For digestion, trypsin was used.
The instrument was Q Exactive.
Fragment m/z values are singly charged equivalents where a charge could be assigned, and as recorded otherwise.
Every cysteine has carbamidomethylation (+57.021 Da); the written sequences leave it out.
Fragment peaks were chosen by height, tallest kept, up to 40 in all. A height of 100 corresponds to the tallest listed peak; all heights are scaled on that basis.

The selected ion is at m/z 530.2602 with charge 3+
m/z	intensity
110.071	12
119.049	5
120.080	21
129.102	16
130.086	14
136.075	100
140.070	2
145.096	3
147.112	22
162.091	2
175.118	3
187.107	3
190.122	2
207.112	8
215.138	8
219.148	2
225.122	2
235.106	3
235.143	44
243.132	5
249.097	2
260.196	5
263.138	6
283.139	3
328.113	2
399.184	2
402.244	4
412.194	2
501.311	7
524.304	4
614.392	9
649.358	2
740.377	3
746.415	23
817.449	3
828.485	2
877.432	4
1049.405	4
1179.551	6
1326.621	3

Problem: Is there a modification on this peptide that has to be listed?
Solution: No, there is none to report.

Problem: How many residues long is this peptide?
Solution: Its length is 13 residues.

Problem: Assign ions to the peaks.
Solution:
ion	m/z
Imm-Y	136.075
a2+	235.143
y1+	147.112
Imm-F	120.080
y1-H2O+	129.102
y1-NH3+	130.086
Imm-H	110.071
internal-FS-CO	207.112
b2+	263.138
y10+	1179.551
y2+	260.196
y4+	524.304
y7+	877.432
y11+	1326.621
y6+	740.377
internal-FS	235.106

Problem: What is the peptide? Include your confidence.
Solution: {"YVFSTNHTDTYIK": "high"}

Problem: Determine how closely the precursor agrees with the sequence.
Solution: theoretical_mz=530.2596; error=+1.2 ppm.